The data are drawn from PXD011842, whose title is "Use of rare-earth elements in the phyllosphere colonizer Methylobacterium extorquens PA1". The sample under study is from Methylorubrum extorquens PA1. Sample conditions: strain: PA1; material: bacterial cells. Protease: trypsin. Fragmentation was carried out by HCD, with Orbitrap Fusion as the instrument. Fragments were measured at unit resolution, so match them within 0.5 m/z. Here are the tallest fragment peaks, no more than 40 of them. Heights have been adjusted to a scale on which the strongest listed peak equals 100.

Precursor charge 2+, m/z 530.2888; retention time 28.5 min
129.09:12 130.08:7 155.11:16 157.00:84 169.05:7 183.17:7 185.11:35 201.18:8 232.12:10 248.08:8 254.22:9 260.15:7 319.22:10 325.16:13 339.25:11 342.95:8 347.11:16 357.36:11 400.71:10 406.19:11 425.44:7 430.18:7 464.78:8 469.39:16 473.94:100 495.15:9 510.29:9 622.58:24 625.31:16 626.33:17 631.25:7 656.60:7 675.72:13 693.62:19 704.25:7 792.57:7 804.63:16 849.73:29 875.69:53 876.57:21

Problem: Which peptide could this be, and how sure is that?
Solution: AIAENELATK
Conf.: very strong, 99%
Other contenders: -

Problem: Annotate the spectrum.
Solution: 185.11 -> b2; 319.22 -> y3; 357.36 -> a4; 495.15 -> y9 2+; 675.72 -> y6; 804.63 -> y7; 875.69 -> y8; 876.57 -> y8 M+1

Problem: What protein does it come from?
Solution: Band 7 protein (KEC54_22360, A0AAX3WEZ3), residues 210 to 219 (other genes whose proteins hold it: 1).

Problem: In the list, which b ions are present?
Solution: b2.

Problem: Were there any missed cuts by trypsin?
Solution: There are none.

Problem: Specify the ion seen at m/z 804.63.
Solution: For m/z 804.63, the assignment is y7: the last 7 residues (ENELATK), charge 1+.